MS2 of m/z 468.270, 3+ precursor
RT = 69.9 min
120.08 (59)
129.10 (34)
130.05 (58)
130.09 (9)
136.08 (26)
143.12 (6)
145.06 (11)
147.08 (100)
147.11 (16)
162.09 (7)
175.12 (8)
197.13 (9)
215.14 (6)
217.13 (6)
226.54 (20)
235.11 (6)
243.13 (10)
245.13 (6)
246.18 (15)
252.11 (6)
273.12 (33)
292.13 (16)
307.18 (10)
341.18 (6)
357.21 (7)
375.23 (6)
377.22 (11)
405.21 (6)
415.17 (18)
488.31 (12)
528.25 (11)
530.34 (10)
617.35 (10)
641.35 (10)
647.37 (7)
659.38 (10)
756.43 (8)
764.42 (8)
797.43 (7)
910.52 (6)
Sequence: KYLELPEELIR - 70% / something unlisted - 30%
Neutral mass: 1401.788 Da
Ions assigned:
imm. Y	136.08
y4	530.34
y5	659.38
y1	175.12
y6	756.43
b5	647.37

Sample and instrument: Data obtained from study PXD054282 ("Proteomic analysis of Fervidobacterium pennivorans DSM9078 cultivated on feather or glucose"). Organism of origin: Fervidobacterium pennivorans DSM 9078. The protease here was trypsin. MS/MS acquired on Orbitrap Exploris 480.